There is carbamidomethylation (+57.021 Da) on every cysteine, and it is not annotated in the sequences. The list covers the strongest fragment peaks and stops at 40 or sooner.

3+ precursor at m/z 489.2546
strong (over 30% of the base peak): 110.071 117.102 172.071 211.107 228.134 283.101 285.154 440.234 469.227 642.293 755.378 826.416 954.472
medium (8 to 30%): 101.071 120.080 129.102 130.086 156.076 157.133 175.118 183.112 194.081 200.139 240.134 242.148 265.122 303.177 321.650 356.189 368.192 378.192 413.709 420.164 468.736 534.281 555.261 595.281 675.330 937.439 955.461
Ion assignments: {"y1": 175.118, "y2": 303.177, "y3": 440.234, "y4": 555.261, "y5": 642.293, "y5^2": 321.650, "y6": 755.378, "y6^2": 378.192, "y7": 826.416, "y7^2": 413.709, "y8": 954.472, "y9^2": 534.281, "b2": 228.134, "b3": 285.154, "y8-17": 937.439, "y8-18^2": 468.736, "y8-17^2": 469.227, "y12-17^2": 675.330, "b2-17": 211.107, "a2": 200.139, "int(GN)": 172.071, "int(IQ)": 242.148, "int(NIQ)": 356.189, "imm Q": 101.071, "imm H": 110.071}
Top hit: VQGNIQALSDHQR
Match confidence: very high
Could also be: none close
Modified residues: none
Chemical formula: C60H100N22O21
Error: -0.9 ppm
Cleavages seen: 11 of 12
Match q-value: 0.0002
Source protein: Uncharacterized protein si:ch211-183d21.1 (si:ch211-183d21.1, A0A1S3NFZ3)
Protein positions: 839-851
Protein's organism: Salmo salar

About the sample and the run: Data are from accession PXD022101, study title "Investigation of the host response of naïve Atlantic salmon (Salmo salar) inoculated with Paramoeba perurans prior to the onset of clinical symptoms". The origin of the sample is Salmo salar. Proteins were subjected to digestion with trypsin. For these measurements the instrument was Q Exactive and fragmentation was done by HCD.